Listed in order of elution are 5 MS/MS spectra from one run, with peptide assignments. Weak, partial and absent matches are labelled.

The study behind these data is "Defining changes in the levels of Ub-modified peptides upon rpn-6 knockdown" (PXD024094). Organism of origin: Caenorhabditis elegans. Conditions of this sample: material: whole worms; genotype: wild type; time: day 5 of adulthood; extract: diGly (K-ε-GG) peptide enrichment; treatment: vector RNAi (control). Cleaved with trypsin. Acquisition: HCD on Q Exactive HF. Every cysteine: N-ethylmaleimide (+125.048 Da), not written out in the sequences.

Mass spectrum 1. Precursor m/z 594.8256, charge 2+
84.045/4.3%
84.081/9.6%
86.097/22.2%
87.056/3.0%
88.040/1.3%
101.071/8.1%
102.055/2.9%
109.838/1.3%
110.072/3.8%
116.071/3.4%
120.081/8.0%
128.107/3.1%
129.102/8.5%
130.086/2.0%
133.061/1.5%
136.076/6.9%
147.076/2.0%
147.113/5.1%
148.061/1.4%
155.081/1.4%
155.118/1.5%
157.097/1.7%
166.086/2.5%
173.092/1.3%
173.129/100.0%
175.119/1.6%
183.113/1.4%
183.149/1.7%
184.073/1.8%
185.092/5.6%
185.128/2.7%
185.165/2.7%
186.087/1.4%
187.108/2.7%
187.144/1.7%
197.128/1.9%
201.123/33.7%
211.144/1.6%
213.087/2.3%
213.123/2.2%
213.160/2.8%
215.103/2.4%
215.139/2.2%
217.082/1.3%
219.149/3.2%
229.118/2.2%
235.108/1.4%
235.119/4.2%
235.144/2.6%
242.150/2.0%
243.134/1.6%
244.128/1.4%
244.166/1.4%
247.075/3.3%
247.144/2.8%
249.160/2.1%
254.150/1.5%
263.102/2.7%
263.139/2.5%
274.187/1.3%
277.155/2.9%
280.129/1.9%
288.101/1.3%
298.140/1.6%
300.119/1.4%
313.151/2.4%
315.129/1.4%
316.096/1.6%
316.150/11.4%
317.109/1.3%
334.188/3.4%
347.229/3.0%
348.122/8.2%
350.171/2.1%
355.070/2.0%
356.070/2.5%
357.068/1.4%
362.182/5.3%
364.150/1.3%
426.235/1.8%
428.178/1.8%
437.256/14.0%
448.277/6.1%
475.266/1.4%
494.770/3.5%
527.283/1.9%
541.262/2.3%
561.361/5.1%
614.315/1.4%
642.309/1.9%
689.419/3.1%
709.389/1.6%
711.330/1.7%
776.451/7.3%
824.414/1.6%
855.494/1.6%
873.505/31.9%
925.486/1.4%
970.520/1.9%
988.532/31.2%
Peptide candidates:
* TVDPSQLTSIK (confidence 0.99)
Annotated peaks:
m/z 147.113: y1
m/z 347.229: y3
m/z 448.277: y4
m/z 561.361: y5
m/z 689.419: y6
m/z 776.451: y7
m/z 873.505: y8
m/z 437.256: y8 2+
m/z 988.532: y9
m/z 494.770: y9 2+
m/z 201.123: b2
m/z 316.150: b3
m/z 129.102: y1-H2O
m/z 130.086: y1-NH3
m/z 855.494: y8-H2O
m/z 970.520: y9-H2O
m/z 183.113: b2-H2O
m/z 298.140: b3-H2O
m/z 824.414: b8-H2O
m/z 173.129: a2
m/z 157.097: PS-CO internal
m/z 185.092: PS internal
m/z 187.108: VD-CO internal
m/z 187.144: LT-CO internal
m/z 197.128: LT-H2O internal
m/z 213.087: DP internal
m/z 215.103: VD internal
m/z 215.139: LT internal
m/z 242.150: QL internal
m/z 300.119: DPS internal
m/z 313.151: PSQ internal
m/z 426.235: PSQL internal
m/z 428.178: DPSQ internal
m/z 527.283: PSQLT internal
m/z 614.315: PSQLTS internal
m/z 84.045: imm Q-NH3
m/z 84.081: imm K-NH3
m/z 86.097: imm L/I
m/z 88.040: imm D
m/z 101.071: imm Q

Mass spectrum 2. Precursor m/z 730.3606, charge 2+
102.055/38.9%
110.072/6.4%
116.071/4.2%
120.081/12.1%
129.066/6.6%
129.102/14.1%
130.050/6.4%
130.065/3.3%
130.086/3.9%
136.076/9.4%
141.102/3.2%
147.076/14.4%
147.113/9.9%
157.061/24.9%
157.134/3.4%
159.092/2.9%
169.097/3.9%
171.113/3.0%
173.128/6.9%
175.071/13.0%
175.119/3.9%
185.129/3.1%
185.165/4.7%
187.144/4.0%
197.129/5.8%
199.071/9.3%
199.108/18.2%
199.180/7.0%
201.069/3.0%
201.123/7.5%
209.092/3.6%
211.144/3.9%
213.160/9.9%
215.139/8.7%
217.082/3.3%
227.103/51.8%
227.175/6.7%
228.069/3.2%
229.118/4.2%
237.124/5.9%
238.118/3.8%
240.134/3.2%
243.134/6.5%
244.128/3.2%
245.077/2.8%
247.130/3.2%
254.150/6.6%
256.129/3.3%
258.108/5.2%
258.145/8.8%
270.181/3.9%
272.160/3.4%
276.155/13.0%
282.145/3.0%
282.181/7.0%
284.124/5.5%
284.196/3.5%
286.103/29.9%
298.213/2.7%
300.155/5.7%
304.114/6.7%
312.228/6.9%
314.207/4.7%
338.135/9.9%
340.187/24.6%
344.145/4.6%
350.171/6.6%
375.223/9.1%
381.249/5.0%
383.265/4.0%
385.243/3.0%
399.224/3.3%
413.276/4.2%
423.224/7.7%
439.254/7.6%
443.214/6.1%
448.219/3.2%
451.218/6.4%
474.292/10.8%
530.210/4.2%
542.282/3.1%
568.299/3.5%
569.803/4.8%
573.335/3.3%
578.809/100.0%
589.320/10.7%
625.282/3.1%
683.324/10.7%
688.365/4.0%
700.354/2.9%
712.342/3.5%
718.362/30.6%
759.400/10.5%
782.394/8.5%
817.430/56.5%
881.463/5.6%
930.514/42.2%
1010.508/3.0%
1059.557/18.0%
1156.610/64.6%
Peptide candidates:
* SSEPEIVEDVVEK (confidence 0.99)
Annotated peaks:
m/z 147.113: y1
m/z 276.155: y2
m/z 375.223: y3
m/z 474.292: y4
m/z 589.320: y5
m/z 718.362: y6
m/z 817.430: y7
m/z 930.514: y8
m/z 1059.557: y9
m/z 1156.610: y10
m/z 578.809: y10 2+
m/z 175.071: b2
m/z 304.114: b3
m/z 530.210: b5
m/z 129.102: y1-H2O
m/z 130.086: y1-NH3
m/z 258.145: y2-H2O
m/z 700.354: y6-H2O
m/z 569.803: y10-H2O 2+
m/z 157.061: b2-H2O
m/z 286.103: b3-H2O
m/z 625.282: b6-H2O
m/z 147.076: a2
m/z 185.165: IV-CO internal
m/z 199.071: SE-H2O internal
m/z 199.108: EP-CO internal
m/z 201.123: VE-CO internal
m/z 209.092: EP-H2O internal
m/z 213.160: IV internal
m/z 215.139: EI-CO internal
m/z 217.082: SE internal
m/z 227.103: EP internal
m/z 229.118: VE internal
m/z 243.134: EI internal
m/z 245.077: ED internal
m/z 340.187: PEI internal
m/z 344.145: VED internal
m/z 439.254: PEIV internal
m/z 443.214: VEDV internal
m/z 568.299: PEIVE internal
m/z 683.324: PEIVED internal
m/z 102.055: imm E

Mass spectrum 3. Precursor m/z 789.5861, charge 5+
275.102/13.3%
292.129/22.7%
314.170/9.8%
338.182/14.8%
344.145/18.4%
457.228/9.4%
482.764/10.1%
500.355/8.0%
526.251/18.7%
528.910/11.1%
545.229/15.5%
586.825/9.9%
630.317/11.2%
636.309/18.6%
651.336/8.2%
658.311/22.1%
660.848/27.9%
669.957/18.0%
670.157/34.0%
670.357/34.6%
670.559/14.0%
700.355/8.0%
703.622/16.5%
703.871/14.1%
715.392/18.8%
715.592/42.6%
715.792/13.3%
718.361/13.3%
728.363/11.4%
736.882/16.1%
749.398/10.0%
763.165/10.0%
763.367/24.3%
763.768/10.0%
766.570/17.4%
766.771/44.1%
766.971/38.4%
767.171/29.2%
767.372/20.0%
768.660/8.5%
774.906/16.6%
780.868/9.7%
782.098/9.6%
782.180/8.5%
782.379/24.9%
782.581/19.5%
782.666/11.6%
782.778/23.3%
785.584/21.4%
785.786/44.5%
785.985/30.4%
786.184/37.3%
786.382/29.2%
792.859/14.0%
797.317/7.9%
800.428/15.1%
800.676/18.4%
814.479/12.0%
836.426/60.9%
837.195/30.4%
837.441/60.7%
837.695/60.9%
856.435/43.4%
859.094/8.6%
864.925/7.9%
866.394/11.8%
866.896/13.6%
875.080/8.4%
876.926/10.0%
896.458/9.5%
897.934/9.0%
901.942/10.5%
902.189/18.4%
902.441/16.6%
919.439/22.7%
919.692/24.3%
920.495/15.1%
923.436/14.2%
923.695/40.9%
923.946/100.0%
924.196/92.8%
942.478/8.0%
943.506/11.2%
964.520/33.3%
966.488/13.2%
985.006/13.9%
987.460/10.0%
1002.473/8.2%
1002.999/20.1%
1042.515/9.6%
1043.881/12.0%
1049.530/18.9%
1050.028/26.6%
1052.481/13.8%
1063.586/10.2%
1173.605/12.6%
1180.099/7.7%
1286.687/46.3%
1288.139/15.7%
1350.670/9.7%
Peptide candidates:
* LHSTAGNHNDAHLTDFIEEKYLDEQVKSINEFAR at M+2 (confidence 0.75)
* LHSTAGNHN(+0.98)DAHLTDFIEEKYLDEQVKSINEFAR at M+1 (confidence 0.05)
* LHSTAGN(+0.98)HNDAHLTDFIEEKYLDEQVKSINEFAR at M+1 (confidence 0.05)
The 1 Da shift has two readings: isotope or deamidation.
Annotated peaks, assuming the first:
m/z 636.309: y5
m/z 749.398: y6
m/z 836.426: y7
m/z 964.520: y8
m/z 482.764: y8 2+
m/z 1063.586: y9
m/z 660.848: y11 2+
m/z 718.361: y12 2+
m/z 774.906: y13 2+
m/z 856.435: y14 2+
m/z 985.006: y16 2+
m/z 1049.530: y17 2+
m/z 896.458: y22 3+
m/z 766.570: y33 5+
m/z 338.182: b3
m/z 792.859: b15 2+
m/z 528.910: b15 3+
m/z 866.394: b16 2+
m/z 987.460: b18 2+
m/z 785.584: parent-H2O 5+
m/z 785.786: parent-NH3 5+
m/z 766.771: y33 5+ 13C
m/z 766.971: y33 5+ 13C2
m/z 767.171: y33 5+ 13C3
m/z 785.985: parent-NH3 5+ 13C
m/z 786.184: parent-NH3 5+ 13C2
m/z 786.382: parent-NH3 5+ 13C3
m/z 866.896: b16 2+ 13C
m/z 1050.028: y17 2+ 13C

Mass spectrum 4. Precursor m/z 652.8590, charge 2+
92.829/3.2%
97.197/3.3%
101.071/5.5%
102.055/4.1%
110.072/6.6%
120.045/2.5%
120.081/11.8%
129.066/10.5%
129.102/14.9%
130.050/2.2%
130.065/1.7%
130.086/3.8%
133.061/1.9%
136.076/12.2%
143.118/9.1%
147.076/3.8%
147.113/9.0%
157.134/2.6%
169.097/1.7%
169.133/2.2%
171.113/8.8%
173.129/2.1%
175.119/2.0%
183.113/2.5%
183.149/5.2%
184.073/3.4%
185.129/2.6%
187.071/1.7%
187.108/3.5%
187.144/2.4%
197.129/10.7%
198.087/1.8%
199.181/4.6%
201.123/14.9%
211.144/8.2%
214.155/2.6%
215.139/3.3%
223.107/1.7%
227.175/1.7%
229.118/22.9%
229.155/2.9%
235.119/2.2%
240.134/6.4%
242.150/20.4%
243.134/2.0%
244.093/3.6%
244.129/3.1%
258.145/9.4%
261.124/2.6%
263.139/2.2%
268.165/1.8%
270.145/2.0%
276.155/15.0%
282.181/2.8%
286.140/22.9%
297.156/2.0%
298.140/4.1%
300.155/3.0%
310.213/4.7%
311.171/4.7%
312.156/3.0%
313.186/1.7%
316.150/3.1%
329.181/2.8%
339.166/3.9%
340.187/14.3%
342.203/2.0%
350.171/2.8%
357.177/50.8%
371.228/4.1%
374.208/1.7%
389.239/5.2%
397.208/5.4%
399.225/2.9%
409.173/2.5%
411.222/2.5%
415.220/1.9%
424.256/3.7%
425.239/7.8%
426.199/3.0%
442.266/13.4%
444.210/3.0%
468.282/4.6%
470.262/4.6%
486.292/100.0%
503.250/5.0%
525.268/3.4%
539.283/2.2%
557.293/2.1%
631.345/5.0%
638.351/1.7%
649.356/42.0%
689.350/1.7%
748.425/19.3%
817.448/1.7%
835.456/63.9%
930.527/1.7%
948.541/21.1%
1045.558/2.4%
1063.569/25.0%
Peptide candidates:
* AGLDLSVYPLEK (confidence 0.99)
Annotated peaks:
m/z 147.113: y1
m/z 276.155: y2
m/z 389.239: y3
m/z 486.292: y4
m/z 649.356: y5
m/z 748.425: y6
m/z 835.456: y7
m/z 948.541: y8
m/z 1063.569: y9
m/z 129.066: b2
m/z 242.150: b3
m/z 357.177: b4
m/z 470.262: b5
m/z 557.293: b6
m/z 129.102: y1-H2O
m/z 130.086: y1-NH3
m/z 258.145: y2-H2O
m/z 371.228: y3-H2O
m/z 468.282: y4-H2O
m/z 631.345: y5-H2O
m/z 817.448: y7-H2O
m/z 930.527: y8-H2O
m/z 1045.558: y9-H2O
m/z 339.166: b4-H2O
m/z 539.283: b6-H2O
m/z 638.351: b7-H2O
m/z 101.071: a2
m/z 214.155: a3
m/z 329.181: a4
m/z 442.266: a5
m/z 143.118: GL-CO internal
m/z 169.097: SV-H2O internal
m/z 171.113: GL internal
m/z 173.129: LS-CO internal
m/z 183.113: LS-H2O internal
m/z 183.149: PL-CO internal
m/z 187.108: SV internal
m/z 201.123: LS internal
m/z 211.144: PL internal
m/z 215.139: LE-CO internal
m/z 229.118: LD internal
m/z 243.134: LE internal
m/z 261.124: YP internal
m/z 263.139: VY internal
m/z 286.140: GLD internal
m/z 298.140: DLS-H2O internal
m/z 316.150: DLS internal
m/z 340.187: PLE internal
m/z 342.203: LDL internal
m/z 350.171: SVY internal
m/z 374.208: YPL internal
m/z 399.225: GLDL internal
m/z 415.220: DLSV internal
m/z 503.250: YPLE internal
m/z 102.055: imm E
m/z 136.076: imm Y

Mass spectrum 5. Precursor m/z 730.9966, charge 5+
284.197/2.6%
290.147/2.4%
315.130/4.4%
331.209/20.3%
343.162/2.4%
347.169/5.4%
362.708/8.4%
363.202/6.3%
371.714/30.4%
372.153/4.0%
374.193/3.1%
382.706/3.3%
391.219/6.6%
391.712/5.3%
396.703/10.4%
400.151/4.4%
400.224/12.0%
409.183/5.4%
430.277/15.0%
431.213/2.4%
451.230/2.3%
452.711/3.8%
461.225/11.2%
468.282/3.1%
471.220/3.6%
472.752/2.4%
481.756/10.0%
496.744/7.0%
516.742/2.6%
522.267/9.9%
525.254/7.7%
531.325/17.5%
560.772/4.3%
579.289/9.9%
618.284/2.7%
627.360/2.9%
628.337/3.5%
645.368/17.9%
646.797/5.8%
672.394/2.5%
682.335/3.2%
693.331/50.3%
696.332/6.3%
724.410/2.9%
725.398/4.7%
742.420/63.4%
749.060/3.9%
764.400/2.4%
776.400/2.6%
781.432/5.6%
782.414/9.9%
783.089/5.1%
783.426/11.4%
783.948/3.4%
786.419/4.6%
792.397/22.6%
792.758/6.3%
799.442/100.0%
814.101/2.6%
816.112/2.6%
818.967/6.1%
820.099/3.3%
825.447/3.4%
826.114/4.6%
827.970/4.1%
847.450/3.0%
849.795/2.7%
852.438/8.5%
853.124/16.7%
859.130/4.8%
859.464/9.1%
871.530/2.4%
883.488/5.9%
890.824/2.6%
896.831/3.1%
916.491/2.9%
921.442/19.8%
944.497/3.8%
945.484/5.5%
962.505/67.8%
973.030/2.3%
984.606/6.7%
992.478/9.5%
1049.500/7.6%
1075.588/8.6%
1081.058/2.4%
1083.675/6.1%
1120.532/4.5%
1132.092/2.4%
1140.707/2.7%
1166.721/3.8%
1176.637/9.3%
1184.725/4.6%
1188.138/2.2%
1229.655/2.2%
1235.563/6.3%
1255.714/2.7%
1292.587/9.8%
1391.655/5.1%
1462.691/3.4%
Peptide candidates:
* HVGDLGNVEAGADGVAKIKLTDTLVTLYGPNTVVGR at M+1 (confidence 0.99)
Annotated peaks:
m/z 331.209: y3
m/z 430.277: y4
m/z 531.325: y5
m/z 645.368: y6
m/z 742.420: y7
m/z 371.714: y7 2+
m/z 799.442: y8
m/z 400.224: y8 2+
m/z 962.505: y9
m/z 481.756: y9 2+
m/z 1075.588: y10
m/z 1176.637: y11
m/z 409.183: b4
m/z 522.267: b5
m/z 579.289: b6
m/z 290.147: b6 2+
m/z 693.331: b7
m/z 347.169: b7 2+
m/z 792.397: b8
m/z 396.703: b8 2+
m/z 921.442: b9
m/z 461.225: b9 2+
m/z 992.478: b10
m/z 496.744: b10 2+
m/z 1049.500: b11
m/z 525.254: b11 2+
m/z 1120.532: b12
m/z 560.772: b12 2+
m/z 1235.563: b13
m/z 618.284: b13 2+
m/z 1292.587: b14
m/z 646.797: b14 2+
m/z 1391.655: b15
m/z 696.332: b15 2+
m/z 1462.691: b16
m/z 852.438: b18 2+
m/z 916.491: b19 2+
m/z 973.030: b20 2+
m/z 1081.058: b22 2+
m/z 1188.138: b24 2+
m/z 825.447: b25 3+
m/z 859.130: b26 3+
m/z 896.831: b27 3+
m/z 627.360: y6-H2O
m/z 628.337: y6-NH3
m/z 724.410: y7-H2O
m/z 725.398: y7-NH3
m/z 362.708: y7-H2O 2+
m/z 363.202: y7-NH3 2+
m/z 781.432: y8-H2O
m/z 782.414: y8-NH3
m/z 391.219: y8-H2O 2+
m/z 391.712: y8-NH3 2+
m/z 944.497: y9-H2O
m/z 945.484: y9-NH3
m/z 472.752: y9-H2O 2+
m/z 452.711: b9-NH3 2+
m/z 516.742: b11-NH3 2+
m/z 764.400: a8
m/z 315.130: AGAD internal
m/z 343.162: NVE internal
m/z 431.213: LTDT internal
m/z 859.464: b26 3+ 13C